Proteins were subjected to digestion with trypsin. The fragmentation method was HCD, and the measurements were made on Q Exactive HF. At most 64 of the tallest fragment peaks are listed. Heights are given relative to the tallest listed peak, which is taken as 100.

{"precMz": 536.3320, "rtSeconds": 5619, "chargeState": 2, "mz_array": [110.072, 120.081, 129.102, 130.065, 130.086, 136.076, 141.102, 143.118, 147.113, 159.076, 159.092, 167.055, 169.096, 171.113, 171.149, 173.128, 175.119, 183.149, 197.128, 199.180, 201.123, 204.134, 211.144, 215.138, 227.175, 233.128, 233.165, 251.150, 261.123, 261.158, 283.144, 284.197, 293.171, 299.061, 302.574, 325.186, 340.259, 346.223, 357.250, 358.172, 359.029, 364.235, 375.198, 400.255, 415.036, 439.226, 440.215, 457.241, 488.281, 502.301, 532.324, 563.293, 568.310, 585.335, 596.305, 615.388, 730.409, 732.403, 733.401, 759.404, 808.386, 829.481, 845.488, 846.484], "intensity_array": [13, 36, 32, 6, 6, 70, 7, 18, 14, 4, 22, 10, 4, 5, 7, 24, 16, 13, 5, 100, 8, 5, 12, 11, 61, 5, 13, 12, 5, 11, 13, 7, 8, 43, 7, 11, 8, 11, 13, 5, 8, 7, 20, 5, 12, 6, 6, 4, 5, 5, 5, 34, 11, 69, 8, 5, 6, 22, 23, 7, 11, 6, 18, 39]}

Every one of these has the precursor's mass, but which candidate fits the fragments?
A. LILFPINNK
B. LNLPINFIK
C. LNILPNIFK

Option A. Ion matches (b and y): 10 for A, 2 for B and 2 for C.

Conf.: 99%
Labelled peaks: 199.180: a2, 585.335: y5, 227.175: b2, 120.081: imm(F), 129.102: y1-H2O, 732.403: y6, 375.198: y3, 845.488: y7, 147.113: y1, 568.310: y5-NH3, 261.158: y2, 325.186: internal PIN, 340.259: b3, 293.171: y5(2+), 439.226: internal PINN, 130.086: y1-NH3, 488.281: y4, 358.172: y3-NH3